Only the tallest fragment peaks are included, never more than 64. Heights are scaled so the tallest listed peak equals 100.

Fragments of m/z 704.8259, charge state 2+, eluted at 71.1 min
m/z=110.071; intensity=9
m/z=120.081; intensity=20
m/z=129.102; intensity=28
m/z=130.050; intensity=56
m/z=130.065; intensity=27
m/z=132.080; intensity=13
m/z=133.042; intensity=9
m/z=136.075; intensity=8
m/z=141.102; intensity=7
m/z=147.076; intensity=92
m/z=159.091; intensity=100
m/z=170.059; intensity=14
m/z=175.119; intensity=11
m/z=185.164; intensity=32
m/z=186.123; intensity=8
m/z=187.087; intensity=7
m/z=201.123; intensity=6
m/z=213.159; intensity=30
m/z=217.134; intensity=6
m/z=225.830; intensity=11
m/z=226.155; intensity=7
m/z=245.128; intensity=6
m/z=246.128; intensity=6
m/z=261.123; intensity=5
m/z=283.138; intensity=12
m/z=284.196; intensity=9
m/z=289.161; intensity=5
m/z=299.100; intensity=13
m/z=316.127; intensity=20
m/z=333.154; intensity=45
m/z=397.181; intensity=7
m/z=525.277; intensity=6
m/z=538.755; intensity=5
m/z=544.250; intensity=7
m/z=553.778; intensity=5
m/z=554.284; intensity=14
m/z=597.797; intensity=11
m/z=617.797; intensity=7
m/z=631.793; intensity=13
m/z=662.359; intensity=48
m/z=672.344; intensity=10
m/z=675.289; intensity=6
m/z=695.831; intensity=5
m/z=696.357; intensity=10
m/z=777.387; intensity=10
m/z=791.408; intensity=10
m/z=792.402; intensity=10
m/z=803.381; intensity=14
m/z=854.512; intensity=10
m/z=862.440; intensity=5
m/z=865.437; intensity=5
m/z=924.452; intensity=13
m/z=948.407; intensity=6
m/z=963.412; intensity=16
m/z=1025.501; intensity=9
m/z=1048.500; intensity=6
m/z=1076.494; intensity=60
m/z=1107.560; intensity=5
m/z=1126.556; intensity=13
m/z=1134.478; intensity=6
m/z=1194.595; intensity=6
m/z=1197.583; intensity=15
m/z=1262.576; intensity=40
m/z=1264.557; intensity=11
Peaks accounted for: immonium W = 159.091, y1 = 147.076, b9 = 1076.494, y1-NH3 = 130.050, y2 = 333.154, b10 = 1262.576, immonium F = 120.081, y2-NH3 = 316.127, b8 = 963.412, b7 = 803.381, b10²⁺ = 631.793, int PGQ = 283.138, b6 = 672.344, immonium C(cam) = 133.042, b2 = 226.155, int PGQNF = 544.250, int PGQN = 397.181, b5 = 525.277, a9 = 1048.500, int PGQNFM = 675.289, b9²⁺ = 538.755
Proposed sequence: KPGQNFMC(cam)LWQ (99%)
PTMs: carbamidomethylation on C8 | Formula: C63H93N17O16S2 | Calculated monoisotopic mass: 1407.6428 Da | Intensity explained: 53% | Cleavages seen: 7 of 10 | Taxon: Homo sapiens | Neutral mass: 1407.637 Da | Stretches of unproven order: K1-P2, G3-N5

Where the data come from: The sample under study is from Homo sapiens. Sample conditions: strain: Expi293F; material: purified recombinant PBAF complex bound to acetylated nucleosome; treatment: DSS cross-linking with ADP-BeF3. Protein cleavage by trypsin. Tandem mass spectra were obtained on Q Exactive by means of HCD fragmentation.